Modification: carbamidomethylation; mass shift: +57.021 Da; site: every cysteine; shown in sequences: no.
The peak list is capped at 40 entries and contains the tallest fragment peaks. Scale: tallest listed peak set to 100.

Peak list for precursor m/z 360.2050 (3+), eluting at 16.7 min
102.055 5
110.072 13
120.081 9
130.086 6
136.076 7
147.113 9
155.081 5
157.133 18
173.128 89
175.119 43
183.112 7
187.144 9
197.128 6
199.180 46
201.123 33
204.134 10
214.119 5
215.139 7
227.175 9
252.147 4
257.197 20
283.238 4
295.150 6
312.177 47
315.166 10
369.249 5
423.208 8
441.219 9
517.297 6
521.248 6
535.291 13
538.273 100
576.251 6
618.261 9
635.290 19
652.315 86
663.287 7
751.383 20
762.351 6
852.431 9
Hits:
#1 LLTVNPEHR: high, 99%
Mods: none | Mass error: +0.1 ppm | Cleavages seen: 7 of 8 | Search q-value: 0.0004 | Protein's organism: Mus musculus | Residues the ladder does not order: none
Ion assignments:
- y1, 175.119
- y2, 312.177
- y3, 441.219
- y4, 538.273
- y5, 652.315
- y6, 751.383
- y7, 852.431
- b2, 227.175
- y2-17, 295.150
- y3-18, 423.208
- y4-17, 521.248
- y5-17, 635.290
- a2, 199.180
- int TV-28, 173.128
- int TV-18, 183.112
- int LT-28, 187.144
- int LT-18, 197.128
- int TV, 201.123
- int VN, 214.119
- int LT, 215.139
- int TVN, 315.166
- imm E, 102.055
- imm H, 110.072

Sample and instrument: Species sampled: Mus musculus. Proteins were digested with trypsin. Instrument of acquisition: Q Exactive HF.